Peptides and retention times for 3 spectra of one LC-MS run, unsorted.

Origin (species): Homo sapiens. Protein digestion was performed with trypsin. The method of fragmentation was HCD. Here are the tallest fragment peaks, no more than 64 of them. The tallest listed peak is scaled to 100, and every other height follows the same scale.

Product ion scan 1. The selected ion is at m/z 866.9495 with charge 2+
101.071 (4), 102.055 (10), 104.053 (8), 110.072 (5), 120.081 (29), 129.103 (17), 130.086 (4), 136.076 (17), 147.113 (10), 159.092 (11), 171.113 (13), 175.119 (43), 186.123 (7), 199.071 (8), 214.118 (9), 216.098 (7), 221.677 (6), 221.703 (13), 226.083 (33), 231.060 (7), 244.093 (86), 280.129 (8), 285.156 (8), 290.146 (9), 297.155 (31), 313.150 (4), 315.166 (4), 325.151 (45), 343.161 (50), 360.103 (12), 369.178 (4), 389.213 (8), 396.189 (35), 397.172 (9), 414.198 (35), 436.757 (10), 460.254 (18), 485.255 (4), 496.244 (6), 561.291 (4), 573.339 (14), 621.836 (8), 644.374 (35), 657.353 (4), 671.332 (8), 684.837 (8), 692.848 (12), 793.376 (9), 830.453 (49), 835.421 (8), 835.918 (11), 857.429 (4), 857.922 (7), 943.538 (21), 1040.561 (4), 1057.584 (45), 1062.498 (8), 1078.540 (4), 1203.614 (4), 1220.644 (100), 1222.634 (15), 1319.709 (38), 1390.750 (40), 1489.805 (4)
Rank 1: ENVAVYNLWALAVDR (0.90)
Fragment ions: 175.119 y1; 290.146 y2; 389.213 y3; 460.254 y4; 573.339 y5; 644.374 y6; 830.453 y7; 943.538 y8; 1057.584 y9; 1220.644 y10; 1319.709 y11; 1390.750 y12; 1489.805 y13; 244.093 b2; 343.161 b3; 414.198 b4; 1040.561 y9-NH3; 1203.614 y10-NH3; 226.083 b2-H2O; 325.151 b3-H2O; 396.189 b4-H2O; 397.172 b4-NH3; 496.244 b5-NH3; 102.055 a1; 216.098 a2; 315.166 a3; 171.113 internal-VA; 186.123 internal-NV-CO; 214.118 internal-NV; 285.156 internal-NVA; 485.255 internal-NLWA; 136.076 imm. Y; 159.092 imm. W
RT: 101.2 min

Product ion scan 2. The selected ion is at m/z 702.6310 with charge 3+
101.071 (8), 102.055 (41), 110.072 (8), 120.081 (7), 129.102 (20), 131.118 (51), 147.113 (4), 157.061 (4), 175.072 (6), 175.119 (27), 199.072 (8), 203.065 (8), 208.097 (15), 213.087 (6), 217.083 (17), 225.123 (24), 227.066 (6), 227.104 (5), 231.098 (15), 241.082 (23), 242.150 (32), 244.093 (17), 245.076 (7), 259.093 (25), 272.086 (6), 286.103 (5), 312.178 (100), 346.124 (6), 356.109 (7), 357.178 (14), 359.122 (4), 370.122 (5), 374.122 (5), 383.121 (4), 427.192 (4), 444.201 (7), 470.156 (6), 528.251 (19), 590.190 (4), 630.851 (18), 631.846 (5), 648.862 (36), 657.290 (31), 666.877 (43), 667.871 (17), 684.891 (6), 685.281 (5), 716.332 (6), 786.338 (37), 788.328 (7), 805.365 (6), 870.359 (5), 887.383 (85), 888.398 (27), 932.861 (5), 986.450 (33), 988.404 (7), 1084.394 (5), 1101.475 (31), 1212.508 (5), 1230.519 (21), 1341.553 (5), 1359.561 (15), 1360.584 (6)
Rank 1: LQDSSSEEEDVTEETDHR (0.99)
Fragment ions: 175.119 y1; 312.178 y2; 528.251 y4; 657.290 y5; 786.338 y6; 887.383 y7; 986.450 y8; 1101.475 y9; 1230.519 y10; 1359.561 y11; 788.328 y13^2+; 932.861 y16^2+; 242.150 b2; 357.178 b3; 444.201 b4; 870.359 y7-NH3; 1212.508 y10-H2O; 1341.553 y11-H2O; 225.123 b2-NH3; 157.061 internal-SS-H2O; 175.072 internal-SS; 199.072 internal-SE-H2O; 203.065 internal-DS; 213.087 internal-TE-H2O; 217.083 internal-SE; 227.066 internal-ED-H2O; 231.098 internal-TE; 241.082 internal-EE-H2O; 244.093 internal-QD; 245.076 internal-ED; 259.093 internal-EE; 346.124 internal-SEE; 101.071 imm. Q; 102.055 imm. E; 110.072 imm. H
RT: 33.3 min

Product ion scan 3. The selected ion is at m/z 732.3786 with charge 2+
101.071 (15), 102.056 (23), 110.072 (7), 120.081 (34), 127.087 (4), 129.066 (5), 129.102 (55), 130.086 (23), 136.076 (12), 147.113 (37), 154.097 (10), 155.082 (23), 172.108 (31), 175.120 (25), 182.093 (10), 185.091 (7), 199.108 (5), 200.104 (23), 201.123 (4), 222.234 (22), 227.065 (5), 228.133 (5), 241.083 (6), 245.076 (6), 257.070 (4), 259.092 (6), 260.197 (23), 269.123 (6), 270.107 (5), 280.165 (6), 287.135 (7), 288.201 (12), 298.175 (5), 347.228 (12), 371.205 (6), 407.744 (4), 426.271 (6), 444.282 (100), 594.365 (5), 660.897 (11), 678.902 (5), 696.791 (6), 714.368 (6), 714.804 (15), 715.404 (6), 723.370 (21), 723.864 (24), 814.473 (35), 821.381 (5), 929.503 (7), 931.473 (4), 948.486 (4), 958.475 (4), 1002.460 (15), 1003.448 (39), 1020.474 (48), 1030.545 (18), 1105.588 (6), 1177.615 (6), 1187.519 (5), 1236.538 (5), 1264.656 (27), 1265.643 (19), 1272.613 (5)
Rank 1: QASFTDVRDPSLK (0.99)
Fragment ions: 147.113 y1; 260.197 y2; 347.228 y3; 444.282 y4; 715.404 y6; 814.473 y7; 407.744 y7^2+; 929.503 y8; 1030.545 y9; 1177.615 y10; 1264.656 y11; 200.104 b2; 287.135 b3; 1020.474 b9; 129.102 y1-H2O; 130.086 y1-NH3; 426.271 y4-H2O; 182.093 b2-H2O; 269.123 b3-H2O; 270.107 b3-NH3; 1002.460 b9-H2O; 1003.448 b9-NH3; 1187.519 b11-NH3; 101.071 a1; 172.108 a2; 723.370 parent-H2O^2+; 723.864 parent-NH3^2+; 185.091 internal-PS; 201.123 internal-SL; 280.165 internal-PSL-H2O; 298.175 internal-PSL; 371.205 internal-DVR; 120.081 imm. F
RT: 41.3 min